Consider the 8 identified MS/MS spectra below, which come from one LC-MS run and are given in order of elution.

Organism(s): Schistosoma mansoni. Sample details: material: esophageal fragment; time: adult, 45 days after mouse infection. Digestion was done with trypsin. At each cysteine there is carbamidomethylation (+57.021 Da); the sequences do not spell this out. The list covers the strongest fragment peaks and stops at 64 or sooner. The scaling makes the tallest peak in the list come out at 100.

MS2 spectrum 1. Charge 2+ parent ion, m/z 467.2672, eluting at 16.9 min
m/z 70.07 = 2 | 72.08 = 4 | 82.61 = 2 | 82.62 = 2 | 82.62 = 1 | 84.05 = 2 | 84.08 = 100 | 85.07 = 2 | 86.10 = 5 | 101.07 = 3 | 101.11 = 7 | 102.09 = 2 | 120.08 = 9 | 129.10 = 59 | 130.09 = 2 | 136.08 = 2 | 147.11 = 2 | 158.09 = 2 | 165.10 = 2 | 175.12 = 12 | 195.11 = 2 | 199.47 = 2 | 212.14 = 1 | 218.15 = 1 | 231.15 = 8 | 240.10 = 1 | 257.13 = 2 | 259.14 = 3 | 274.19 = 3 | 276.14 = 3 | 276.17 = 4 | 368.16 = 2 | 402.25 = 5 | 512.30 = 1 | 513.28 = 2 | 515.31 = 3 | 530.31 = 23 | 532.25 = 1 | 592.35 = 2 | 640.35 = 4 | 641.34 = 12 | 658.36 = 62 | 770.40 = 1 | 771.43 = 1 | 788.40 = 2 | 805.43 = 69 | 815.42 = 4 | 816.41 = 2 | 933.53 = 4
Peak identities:
  175.12 y1 +R
  274.19 y2 +V
  402.25 y3 +Q
  530.31 y4 +Q
  658.36 y5 +Q
  805.43 y6 +F
  276.17 b2 +KF
  158.09 y1-17
  512.30 y4-18
  513.28 y4-17
  641.34 y5-17
  788.40 y6-17
  259.14 b2-17
  101.11 a1
  933.53 parent
  257.13 int QQ
  276.14 int FQ
  532.25 int FQQQ
  72.08 immonium V
  84.05 immonium Q-17
  84.08 immonium K-17
  101.07 immonium Q
  120.08 immonium F
Best candidate: KFQQQVR
Assignment confidence: firm
Modifications: none
Backbone bonds with an ion: 6 of 6
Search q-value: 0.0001
Residues the ladder does not order: none

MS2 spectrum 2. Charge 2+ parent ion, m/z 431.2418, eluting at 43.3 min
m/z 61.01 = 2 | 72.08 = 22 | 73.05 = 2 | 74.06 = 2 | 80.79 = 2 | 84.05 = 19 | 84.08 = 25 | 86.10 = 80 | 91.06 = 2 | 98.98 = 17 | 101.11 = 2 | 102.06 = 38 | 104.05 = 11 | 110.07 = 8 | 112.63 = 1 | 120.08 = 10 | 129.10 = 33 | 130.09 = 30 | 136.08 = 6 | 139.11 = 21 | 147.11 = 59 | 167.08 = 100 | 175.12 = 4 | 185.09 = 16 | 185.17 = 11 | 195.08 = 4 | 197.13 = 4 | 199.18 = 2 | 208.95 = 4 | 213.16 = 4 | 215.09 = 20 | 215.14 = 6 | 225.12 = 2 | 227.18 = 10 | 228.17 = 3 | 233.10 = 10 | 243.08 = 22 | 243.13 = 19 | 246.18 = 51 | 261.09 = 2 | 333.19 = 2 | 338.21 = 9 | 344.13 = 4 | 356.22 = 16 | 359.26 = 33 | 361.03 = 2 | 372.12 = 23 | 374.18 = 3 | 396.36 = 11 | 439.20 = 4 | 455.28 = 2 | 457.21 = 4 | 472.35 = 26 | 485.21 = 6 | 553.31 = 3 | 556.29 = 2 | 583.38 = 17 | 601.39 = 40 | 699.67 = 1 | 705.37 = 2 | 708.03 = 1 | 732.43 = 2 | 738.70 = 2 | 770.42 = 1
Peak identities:
  147.11 y1 +K
  246.18 y2 +V
  359.26 y3 +L
  472.35 y4 +L
  601.39 y5 +E
  732.43 y6 +M
  261.09 b2 +EM
  129.10 y1-18
  130.09 y1-17
  228.17 y2-18
  583.38 y5-18
  243.08 b2-18
  372.12 b3-18
  485.21 b4-18
  102.06 a1
  233.10 a2
  185.17 int LV-28
  199.18 int LL-28
  213.16 int LV
  215.14 int EL-28
  225.12 int EL-18
  227.18 int LL
  243.13 int EL
  338.21 int ELL-18
  356.22 int ELL
  374.18 int MEL
  455.28 int ELLV
  72.08 immonium V
  84.05 immonium E-18
  84.08 immonium K-17
  86.10 immonium L/I
  101.11 immonium K
  104.05 immonium M
Best candidate: EMELLVK
Assignment confidence: firm
Modifications: none
Backbone bonds with an ion: 6 of 6
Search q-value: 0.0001
Residues the ladder does not order: none

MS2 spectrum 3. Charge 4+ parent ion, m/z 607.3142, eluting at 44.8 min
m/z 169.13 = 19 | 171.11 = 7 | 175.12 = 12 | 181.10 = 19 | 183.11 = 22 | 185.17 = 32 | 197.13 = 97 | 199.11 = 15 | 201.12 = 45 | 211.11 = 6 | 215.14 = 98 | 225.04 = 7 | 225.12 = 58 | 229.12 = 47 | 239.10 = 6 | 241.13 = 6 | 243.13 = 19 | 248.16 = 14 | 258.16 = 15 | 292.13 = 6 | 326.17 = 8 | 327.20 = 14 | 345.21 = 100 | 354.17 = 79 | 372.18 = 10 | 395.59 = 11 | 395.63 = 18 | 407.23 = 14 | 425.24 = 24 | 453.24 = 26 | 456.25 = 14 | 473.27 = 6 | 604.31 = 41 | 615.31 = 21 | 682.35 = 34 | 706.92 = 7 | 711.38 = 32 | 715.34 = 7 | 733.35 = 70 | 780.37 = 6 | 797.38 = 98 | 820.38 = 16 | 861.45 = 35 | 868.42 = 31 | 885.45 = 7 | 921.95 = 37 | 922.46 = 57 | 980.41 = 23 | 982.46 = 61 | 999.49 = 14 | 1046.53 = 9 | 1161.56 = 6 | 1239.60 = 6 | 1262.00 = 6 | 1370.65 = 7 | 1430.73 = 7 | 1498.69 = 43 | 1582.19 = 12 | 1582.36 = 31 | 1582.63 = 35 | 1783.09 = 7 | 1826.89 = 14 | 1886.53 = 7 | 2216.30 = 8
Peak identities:
  248.16 y2 +TK
  345.21 y3 +P
  473.27 y4 +Q
  604.31 y5 +M
  733.35 y6 +E
  861.45 y7 +K
  1046.53 y9 +AN
  1161.56 y10 +D
  921.95 y16^2
  243.13 b2 +EL
  372.18 b3 +E
  327.20 y3-18
  456.25 y4-17
  715.34 y6-18
  225.12 b2-18
  354.17 b3-18
  453.24 b4-18
  215.14 a2
  169.13 int PV-28
  171.11 int PT-28
  181.10 int PT-18
  197.13 int PV
  199.11 int PT
  201.12 int EV-28
  211.11 int EV-18
  229.12 int EV
  425.24 int IPVD
  682.35 int PVDRVD
  922.46 y16^2 iso1
Best candidate: ELEVIPVDRVDDANKEMQPTK
Assignment confidence: firm
Modifications: none
Backbone bonds with an ion: 11 of 20
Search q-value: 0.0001
Residues the ladder does not order: E1-L2, V4-I5, P6-D11, A13-N14, T20-K21

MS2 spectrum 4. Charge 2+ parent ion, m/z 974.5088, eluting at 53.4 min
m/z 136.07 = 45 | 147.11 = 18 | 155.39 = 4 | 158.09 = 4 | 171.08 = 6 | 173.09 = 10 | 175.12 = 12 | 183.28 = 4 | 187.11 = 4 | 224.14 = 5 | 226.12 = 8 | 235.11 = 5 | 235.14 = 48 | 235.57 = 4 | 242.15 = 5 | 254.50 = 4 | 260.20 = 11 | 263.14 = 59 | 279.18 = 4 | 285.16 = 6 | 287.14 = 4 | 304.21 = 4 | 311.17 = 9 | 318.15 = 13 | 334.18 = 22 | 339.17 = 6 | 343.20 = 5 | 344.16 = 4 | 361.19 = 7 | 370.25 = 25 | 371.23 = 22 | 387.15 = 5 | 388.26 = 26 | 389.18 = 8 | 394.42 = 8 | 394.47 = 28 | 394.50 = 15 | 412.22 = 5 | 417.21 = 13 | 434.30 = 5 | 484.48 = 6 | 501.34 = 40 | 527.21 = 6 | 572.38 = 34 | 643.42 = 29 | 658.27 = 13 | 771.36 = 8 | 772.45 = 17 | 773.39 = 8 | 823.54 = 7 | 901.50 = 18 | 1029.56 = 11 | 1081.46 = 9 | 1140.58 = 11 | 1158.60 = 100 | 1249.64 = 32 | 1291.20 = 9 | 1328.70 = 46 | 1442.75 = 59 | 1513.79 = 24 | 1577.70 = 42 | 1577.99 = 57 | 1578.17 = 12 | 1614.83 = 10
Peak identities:
  147.11 y1 +K
  260.20 y2 +L
  388.26 y3 +Q
  501.34 y4 +I
  572.38 y5 +A
  643.42 y6 +A
  772.45 y7 +E
  901.50 y8 +E
  1029.56 y9 +Q
  1158.60 y10 +E
  1328.70 y12 +GI
  1442.75 y13 +N
  1513.79 y14 +A
  1614.83 y15 +T
  263.14 b2 +VY
  334.18 b3 +A
  370.25 y3-18
  371.23 y3-17
  1140.58 y10-18
  417.21 b4-18
  773.39 b8-17
  235.14 a2
  173.09 int AT
  235.11 int YA
  242.15 int IQ
  285.16 int NGI
  287.14 int TAN
  344.16 int TANG
  387.15 int EQE
  136.07 immonium Y
Best candidate: VYATANGIEQEEAAIQLK
Assignment confidence: firm
Modifications: none
Backbone bonds with an ion: 15 of 17
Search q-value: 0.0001
Residues the ladder does not order: V1-Y2, G7-I8

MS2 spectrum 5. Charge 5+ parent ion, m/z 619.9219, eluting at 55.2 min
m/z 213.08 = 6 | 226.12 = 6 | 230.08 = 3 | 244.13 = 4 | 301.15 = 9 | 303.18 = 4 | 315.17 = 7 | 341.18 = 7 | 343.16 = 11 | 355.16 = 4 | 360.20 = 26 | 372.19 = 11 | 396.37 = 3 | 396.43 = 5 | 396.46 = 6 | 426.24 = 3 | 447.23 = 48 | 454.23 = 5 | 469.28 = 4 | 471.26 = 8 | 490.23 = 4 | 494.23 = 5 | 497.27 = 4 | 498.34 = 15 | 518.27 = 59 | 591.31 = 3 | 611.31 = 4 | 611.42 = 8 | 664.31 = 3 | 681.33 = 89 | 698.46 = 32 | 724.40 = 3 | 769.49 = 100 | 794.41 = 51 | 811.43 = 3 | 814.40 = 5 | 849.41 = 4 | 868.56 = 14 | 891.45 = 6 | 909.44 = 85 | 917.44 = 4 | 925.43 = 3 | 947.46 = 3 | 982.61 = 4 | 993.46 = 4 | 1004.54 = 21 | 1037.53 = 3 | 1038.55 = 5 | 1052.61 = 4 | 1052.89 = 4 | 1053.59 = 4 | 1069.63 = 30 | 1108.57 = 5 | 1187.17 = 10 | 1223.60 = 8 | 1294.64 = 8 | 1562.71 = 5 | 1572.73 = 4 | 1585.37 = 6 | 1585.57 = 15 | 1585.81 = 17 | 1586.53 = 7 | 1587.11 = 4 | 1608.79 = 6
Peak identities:
  303.18 y3 +AGR
  360.20 y4 +G
  447.23 y5 +S
  518.27 y6 +A
  681.33 y7 +Y
  794.41 y8 +L
  909.44 y9 +D
  1037.53 y10 +K
  1108.57 y11 +A
  1223.60 y12 +D
  1294.64 y13 +A
  664.31 y7-17
  244.13 int DK
  301.15 int DKG
  315.17 int NSI
  341.18 int PDK
  494.23 int INHE
  497.27 int PDKGV
  611.31 int PDKGVN
Best candidate: AIPDKGVNSIINHELAEADAKDLYASGAGR
Assignment confidence: good
Modifications: none
Backbone bonds with an ion: 11 of 29
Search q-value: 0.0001
Residues the ladder does not order: A1-E17, A28-R30

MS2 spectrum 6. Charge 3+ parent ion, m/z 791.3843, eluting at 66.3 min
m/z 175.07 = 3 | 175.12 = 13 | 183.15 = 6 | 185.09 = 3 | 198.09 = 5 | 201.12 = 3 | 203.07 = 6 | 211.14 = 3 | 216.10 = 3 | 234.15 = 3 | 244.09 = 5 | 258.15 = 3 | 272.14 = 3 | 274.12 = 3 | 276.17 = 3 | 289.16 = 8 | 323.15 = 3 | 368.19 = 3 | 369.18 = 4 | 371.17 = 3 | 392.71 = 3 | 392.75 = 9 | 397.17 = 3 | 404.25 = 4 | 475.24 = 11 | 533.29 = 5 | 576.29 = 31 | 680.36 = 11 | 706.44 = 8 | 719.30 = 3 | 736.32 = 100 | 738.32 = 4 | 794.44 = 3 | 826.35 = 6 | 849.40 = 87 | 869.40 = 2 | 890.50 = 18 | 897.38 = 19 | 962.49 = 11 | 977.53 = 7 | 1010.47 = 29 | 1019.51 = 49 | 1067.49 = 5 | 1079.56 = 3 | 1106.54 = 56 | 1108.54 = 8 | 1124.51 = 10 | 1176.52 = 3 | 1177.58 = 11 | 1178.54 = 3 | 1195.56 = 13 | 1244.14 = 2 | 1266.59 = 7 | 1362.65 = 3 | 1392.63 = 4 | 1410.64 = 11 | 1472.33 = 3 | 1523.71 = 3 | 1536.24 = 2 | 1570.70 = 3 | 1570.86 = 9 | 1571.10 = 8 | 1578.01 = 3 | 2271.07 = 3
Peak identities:
  175.12 y1 +R
  289.16 y2 +N
  475.24 y3 +W
  576.29 y4 +T
  736.32 y5 +C
  849.40 y6 +I
  962.49 y7 +L
  1019.51 y8 +G
  1106.54 y9 +S
  1177.58 y10 +A
  1362.65 y13 +GGA
  203.07 b2 +SD
  826.35 b7
  897.38 b8 +A
  1010.47 b9 +L
  1067.49 b10 +G
  1124.51 b11 +G
  1195.56 b12 +A
  1266.59 b13 +A
  1410.64 b15 +SG
  1523.71 b16 +L
  272.14 y2-17
  719.30 y5-17
  1392.63 b15-18
  175.07 a2
  198.09 int ASG-18
  216.10 int ASG
  258.15 int SGL
  274.12 int SW
  323.15 int NHA
Best candidate: SDSWVNHALGGAASGLICTWNR
Assignment confidence: good
Modifications: only the fixed ones
Backbone bonds with an ion: 16 of 21
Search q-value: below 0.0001
Residues the ladder does not order: S1-D2, S3-H7

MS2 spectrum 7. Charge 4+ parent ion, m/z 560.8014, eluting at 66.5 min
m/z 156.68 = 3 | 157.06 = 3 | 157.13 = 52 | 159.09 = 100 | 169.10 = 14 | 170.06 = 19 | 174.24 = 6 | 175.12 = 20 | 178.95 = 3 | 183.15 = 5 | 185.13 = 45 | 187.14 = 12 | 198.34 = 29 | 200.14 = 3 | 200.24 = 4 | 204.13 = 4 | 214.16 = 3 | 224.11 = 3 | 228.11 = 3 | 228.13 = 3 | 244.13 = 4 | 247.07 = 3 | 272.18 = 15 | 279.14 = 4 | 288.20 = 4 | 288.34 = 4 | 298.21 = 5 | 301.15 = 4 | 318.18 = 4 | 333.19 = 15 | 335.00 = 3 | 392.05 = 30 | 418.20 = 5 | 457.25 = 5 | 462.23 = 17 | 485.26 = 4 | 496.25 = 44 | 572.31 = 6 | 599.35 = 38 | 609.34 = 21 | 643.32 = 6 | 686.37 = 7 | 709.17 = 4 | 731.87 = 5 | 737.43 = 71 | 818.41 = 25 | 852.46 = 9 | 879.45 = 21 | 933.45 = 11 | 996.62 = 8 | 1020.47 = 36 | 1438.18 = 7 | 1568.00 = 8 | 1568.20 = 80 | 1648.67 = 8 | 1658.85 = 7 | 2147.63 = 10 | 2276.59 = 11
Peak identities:
  175.12 y1 +R
  333.19 y3 +GT
  496.25 y4 +Y
  609.34 y5 +L
  737.43 y6 +K
  852.46 y7 +D
  185.13 b2 +LA
  298.21 b3 +I
  157.13 a2
  244.13 int DK
  159.09 immonium W
Best candidate: LAIWSDSAFRQLDKLYGTR
Assignment confidence: good
Modifications: none
Backbone bonds with an ion: 8 of 18
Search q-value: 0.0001
Residues the ladder does not order: L1-A2, W4-L12, G17-T18

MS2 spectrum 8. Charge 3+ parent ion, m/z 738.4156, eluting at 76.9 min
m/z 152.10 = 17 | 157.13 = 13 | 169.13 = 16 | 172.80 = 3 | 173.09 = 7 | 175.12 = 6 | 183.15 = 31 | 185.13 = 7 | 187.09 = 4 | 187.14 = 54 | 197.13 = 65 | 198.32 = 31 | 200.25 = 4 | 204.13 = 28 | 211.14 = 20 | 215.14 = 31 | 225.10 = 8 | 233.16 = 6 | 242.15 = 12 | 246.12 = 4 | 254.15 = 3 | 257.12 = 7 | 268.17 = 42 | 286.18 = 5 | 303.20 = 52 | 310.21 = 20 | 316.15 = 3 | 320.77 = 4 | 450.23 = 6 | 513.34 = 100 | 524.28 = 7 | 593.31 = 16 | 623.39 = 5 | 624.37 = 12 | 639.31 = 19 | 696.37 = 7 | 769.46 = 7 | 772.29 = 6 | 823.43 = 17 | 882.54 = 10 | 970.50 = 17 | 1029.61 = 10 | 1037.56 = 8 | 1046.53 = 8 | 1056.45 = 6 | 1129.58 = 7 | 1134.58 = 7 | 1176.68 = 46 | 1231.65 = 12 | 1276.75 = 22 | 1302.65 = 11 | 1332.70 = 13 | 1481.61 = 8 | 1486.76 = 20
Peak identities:
  204.13 y2 +GK
  303.20 y3 +V
  152.10 y3^2
  513.34 y5 +PI
  769.46 y7 +QQ
  882.54 y8 +L
  1029.61 y9 +F
  1176.68 y10 +F
  215.14 b2 +LT
  286.18 b3 +A
  1037.56 b10
  624.37 y6-17
  197.13 b2-18
  268.17 b3-18
  187.14 a2
  157.13 int AL-28
  173.09 int TA
  183.15 int PI-28
  185.13 int AL
  211.14 int PI
  225.10 int SH
  242.15 int LQ
  257.12 int QQ
  310.21 int PIV
  316.15 int LDS
Best candidate: LTALDSLSHVFFLQQPIVGK
Assignment confidence: good
Modifications: none
Backbone bonds with an ion: 9 of 19
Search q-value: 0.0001
Residues the ladder does not order: L1-T2, L4-V10, P16-I17, G19-K20